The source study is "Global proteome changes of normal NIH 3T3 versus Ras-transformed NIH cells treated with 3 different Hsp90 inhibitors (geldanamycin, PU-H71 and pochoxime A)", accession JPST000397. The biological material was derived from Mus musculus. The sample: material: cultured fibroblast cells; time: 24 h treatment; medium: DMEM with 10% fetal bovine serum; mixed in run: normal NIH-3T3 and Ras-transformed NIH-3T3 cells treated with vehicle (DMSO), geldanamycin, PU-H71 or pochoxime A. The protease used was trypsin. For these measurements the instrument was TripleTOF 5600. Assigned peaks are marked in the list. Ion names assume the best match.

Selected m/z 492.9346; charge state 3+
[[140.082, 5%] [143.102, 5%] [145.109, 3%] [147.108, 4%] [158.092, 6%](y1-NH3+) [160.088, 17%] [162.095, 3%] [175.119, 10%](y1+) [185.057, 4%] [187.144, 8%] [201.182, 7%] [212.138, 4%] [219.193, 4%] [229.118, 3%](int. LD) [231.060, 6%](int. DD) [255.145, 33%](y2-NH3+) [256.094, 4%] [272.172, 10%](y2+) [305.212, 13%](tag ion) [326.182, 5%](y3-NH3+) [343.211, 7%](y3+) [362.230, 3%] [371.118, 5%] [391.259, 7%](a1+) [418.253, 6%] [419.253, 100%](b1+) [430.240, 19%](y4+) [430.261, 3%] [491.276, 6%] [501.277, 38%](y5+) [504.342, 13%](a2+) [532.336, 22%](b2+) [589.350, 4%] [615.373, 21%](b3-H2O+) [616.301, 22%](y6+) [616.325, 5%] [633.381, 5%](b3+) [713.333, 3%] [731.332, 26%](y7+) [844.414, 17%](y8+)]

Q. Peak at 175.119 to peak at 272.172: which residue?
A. The observed gap, 97.053, agrees with the residue mass of proline (P), 97.053.

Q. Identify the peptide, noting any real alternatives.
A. [+304.2054]-NITLDDASAPR
Estimated confidence: 0.99